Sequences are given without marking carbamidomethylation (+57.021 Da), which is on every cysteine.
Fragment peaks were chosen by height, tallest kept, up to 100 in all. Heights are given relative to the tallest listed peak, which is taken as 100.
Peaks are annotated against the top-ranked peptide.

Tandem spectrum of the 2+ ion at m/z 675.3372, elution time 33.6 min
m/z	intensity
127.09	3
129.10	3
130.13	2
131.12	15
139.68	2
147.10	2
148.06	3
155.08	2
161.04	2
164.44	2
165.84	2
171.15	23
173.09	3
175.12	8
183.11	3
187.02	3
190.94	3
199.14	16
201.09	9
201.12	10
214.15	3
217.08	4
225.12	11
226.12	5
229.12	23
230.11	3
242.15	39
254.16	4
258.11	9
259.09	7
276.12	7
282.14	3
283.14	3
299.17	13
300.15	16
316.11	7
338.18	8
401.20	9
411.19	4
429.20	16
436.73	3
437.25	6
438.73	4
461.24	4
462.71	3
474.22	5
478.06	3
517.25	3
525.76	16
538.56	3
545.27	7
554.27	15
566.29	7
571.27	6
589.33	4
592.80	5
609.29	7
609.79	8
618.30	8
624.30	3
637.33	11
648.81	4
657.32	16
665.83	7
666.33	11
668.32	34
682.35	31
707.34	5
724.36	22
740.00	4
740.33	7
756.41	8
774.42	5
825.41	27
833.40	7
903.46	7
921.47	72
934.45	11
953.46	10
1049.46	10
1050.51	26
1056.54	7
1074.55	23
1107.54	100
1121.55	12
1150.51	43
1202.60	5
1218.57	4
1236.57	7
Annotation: y1 (148.06), int AE-CO (173.09), int AE (201.09), a2 (201.12), b2 (229.12), int TQ (230.11), int PR (254.16), y2-H2O (258.11), y2-NH3 (259.09), y2 (276.12), b3-H2O (282.14), b3 (300.15), int DAE (316.11), a4 (401.20), b4-H2O (411.19), b4 (429.20), b8++ (438.73), y8++ (461.24), y4 (474.22), y9-NH3++ (517.25), y9++ (525.76), y5 (571.27), b11-H2O++ (592.80), y11-H2O++ (609.79), prec-H2O++ (666.33), y6 (668.32), b6 (682.35), y8-H2O (903.46), y8 (921.47), y9 (1050.51), b10-H2O (1056.54), b10 (1074.55), y10 (1121.55), b11 (1202.60), y11-H2O (1218.57), y11 (1236.57)
Likeliest peptide: LDAEPRPPPTQE
How sure: very high
Modified residues: none; Share of listed intensity explained: 44%; Bond coverage: 9 of 11

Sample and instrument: The specimen is from Homo sapiens. Proteolysis was carried out with trypsin. These are HCD spectra acquired on Orbitrap Fusion Lumos.